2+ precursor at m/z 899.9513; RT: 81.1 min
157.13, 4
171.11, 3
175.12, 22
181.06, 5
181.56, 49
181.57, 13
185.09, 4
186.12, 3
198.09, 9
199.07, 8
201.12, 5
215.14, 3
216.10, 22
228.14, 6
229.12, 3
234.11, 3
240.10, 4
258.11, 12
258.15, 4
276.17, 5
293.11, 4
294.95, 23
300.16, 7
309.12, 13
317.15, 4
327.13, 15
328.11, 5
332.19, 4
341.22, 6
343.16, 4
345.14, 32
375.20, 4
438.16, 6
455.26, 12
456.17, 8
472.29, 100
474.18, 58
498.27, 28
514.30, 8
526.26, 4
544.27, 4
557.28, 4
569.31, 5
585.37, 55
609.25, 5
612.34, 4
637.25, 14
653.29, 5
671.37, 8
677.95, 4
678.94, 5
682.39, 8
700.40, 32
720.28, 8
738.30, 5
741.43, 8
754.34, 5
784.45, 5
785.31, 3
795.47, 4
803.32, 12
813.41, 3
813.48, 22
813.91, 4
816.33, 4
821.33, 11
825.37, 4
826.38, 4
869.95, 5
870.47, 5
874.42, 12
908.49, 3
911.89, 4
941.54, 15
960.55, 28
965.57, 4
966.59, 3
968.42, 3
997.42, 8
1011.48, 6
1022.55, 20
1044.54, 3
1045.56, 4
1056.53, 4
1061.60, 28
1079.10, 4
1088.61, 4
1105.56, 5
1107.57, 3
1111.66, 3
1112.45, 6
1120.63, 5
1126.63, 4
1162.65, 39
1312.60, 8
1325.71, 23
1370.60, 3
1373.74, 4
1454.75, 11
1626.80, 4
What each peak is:
ion	m/z
y(1) +R	175.12
y(2) +T	276.17
y(4) +PV	472.29
y(5) +I	585.37
y(6) +D	700.40
y(7) +I	813.48
y(8) +F	960.55
y(9) +T	1061.60
y(10) +T	1162.65
y(11) +Y	1325.71
y(12) +E	1454.75
b(3) +[Acetyl]-SSQ	345.14
b(4) +E	474.18
b(5) +Y	637.25
b(6) +T	738.30
y(4)-NH3	455.26
y(6)-H2O	682.39
y(7)-H2O	795.47
b(2)-H2O	199.07
b(3)-H2O	327.13
b(3)-NH3	328.11
b(4)-H2O	456.17
b(6)-H2O	720.28
b(7)-H2O	821.33
a(3)	317.15
a(5)	609.25
int SQ-H2O	198.09
int VT	201.12
int SQ	216.10
int ID	229.12
int QE-H2O	240.10
int QE	258.11
int EY	293.11
Match: [Acetyl]-SSQEYTTFIDIPVTR
P(correct): 99%
Other possibilities: -
Modified residues: acetylation on the N-terminus
Formula: C80H123N19O28
Theoretical neutral mass: 1797.8785 Da
Precursor error: +5.3 ppm
Intensity explained: 58%
Backbone bonds with an ion: 11 of 14
Protein: Translation initiation factor eIF2 assembly protein (CDC123, Q05791)
Organism: Saccharomyces cerevisiae
Measured neutral mass: 1797.888 Da
Order taken from the database: S1-Q3, P12-V13

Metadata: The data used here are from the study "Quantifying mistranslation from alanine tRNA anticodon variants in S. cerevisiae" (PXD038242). The sample is from Saccharomyces cerevisiae. Experimental condition: material: cells; medium: medium lacking leucine and uracil. enzyme=trypsin. Fragmentation: HCD; instrument: Orbitrap Eclipse.